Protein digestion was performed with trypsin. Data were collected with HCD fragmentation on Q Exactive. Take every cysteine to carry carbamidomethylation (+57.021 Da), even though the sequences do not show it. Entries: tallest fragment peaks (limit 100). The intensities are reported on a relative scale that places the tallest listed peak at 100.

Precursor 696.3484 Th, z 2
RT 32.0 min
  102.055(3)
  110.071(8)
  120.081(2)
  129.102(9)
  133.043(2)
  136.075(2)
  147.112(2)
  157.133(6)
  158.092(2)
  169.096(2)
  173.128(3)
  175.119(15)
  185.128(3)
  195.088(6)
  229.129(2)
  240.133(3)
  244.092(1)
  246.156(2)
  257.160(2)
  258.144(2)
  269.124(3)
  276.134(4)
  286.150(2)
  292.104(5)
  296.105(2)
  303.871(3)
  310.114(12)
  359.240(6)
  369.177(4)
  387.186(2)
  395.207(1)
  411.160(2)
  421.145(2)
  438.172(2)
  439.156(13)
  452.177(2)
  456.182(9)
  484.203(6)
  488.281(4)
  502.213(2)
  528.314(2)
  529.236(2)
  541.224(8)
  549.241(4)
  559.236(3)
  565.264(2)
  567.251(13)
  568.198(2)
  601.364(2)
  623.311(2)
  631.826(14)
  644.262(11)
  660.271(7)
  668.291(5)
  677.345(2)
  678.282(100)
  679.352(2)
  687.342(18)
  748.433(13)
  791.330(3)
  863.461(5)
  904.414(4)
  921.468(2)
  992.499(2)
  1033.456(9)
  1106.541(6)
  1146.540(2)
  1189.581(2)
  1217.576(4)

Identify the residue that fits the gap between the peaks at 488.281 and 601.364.
The spacing of 113.083 matches leucine or isoleucine (L/I), whose residue mass is 113.084.

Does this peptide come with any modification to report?
No, there is none to report.

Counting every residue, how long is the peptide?
It contains 11 residues.

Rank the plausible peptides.
ERNEDFIEIAR
Assignment confidence: 99%

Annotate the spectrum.
175.119 y1 +R | 246.156 y2 +A | 359.240 y3 +I | 488.281 y4 +E | 601.364 y5 +I | 748.433 y6 +F | 863.461 y7 +D | 992.499 y8 +E | 1106.541 y9 +N | 631.826 y10++ +R | 286.150 b2 +ER | 529.236 b4 +NE | 644.262 b5 +D | 791.330 b6 +F | 904.414 b7 +I | 1033.456 b8 +E | 1146.540 b9 +I | 1217.576 b10 +A | 158.092 y1-NH3 | 229.129 y2-NH3 | 623.311 y10-NH3++ | 269.124 b2-NH3 | 565.264 b9-NH3++ | 102.055 a1 | 1189.581 a10 | 687.342 prec-H2O++ | 120.081 imm F

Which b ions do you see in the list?
b2, b4, b5, b6, b7, b8, b9 and b10.